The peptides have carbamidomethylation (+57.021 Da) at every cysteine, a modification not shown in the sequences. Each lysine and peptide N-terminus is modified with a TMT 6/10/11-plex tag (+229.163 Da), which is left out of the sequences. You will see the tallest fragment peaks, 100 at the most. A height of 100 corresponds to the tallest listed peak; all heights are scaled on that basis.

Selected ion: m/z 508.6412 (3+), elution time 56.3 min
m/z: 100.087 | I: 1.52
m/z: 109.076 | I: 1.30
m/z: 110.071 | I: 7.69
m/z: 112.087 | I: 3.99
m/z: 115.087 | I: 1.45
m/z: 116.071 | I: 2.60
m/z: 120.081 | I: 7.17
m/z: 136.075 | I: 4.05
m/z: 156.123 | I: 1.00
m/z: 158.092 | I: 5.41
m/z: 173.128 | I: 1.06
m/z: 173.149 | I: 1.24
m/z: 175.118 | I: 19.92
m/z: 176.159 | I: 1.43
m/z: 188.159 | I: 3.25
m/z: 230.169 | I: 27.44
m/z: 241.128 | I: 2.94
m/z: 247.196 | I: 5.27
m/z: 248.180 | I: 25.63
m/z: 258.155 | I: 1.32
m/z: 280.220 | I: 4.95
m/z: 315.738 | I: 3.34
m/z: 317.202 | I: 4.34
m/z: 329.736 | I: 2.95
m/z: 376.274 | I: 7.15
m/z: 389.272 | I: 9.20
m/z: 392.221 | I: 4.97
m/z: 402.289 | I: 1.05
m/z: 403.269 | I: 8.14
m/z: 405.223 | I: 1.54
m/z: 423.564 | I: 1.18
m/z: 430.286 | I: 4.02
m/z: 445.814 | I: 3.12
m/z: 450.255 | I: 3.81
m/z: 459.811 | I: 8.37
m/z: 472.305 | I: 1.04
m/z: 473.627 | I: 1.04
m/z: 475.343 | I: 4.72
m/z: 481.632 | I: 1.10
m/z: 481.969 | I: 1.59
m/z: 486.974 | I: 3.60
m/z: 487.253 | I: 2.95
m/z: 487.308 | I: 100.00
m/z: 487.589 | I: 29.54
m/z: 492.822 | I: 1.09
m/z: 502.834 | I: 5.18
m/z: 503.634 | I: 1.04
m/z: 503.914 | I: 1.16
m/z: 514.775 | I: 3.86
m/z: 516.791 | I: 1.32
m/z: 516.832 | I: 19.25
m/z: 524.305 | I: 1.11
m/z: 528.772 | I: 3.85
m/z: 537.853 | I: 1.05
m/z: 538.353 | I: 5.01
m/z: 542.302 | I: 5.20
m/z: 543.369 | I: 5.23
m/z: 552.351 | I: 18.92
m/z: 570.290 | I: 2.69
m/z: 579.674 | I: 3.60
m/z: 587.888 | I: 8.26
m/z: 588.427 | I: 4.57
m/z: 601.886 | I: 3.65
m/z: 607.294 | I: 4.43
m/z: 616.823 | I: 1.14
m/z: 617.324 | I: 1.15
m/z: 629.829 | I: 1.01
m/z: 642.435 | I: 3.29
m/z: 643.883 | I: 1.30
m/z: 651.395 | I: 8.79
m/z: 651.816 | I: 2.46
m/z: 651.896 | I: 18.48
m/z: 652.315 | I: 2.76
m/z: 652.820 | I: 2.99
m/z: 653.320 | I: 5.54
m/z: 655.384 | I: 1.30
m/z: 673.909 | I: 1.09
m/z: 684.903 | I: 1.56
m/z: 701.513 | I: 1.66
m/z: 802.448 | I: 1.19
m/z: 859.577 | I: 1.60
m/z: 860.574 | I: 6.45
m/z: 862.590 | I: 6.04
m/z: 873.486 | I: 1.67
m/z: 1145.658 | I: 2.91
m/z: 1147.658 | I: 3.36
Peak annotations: y1 +R 175.12, b2^2 +KA 329.74, b3^2 +F 403.27, b4^2 +L 459.81, b5^2 +N 516.83, b6^2 +A 552.35, b7^2 +V 601.89, y1-17 158.09, y2-64 258.16, y5-64 542.30, y6-64 655.38, y8-64 873.49, parent-64^3 487.31, R-17 immonium 112.09, F immonium 120.08, whole tag 230.17
Leading candidate: KAFLNAVM(ox)R
Assignment confidence: 98%
PTMs: oxidation on M8; Molecular formula: C63[13C]8H120N16[15N]2O16S; Calculated monoisotopic mass: 1522.9059 Da; Precursor error: -2.7 ppm; Explained intensity: 45%; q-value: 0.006; Measured neutral mass: 1522.902 Da; Order not fixed by the main ion series: K1-A2

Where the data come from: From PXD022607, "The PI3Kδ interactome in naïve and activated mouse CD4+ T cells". The sample under study is from Mus musculus. Protein cleavage by trypsin. Fragment spectra were generated by HCD and measured on Q Exactive Plus.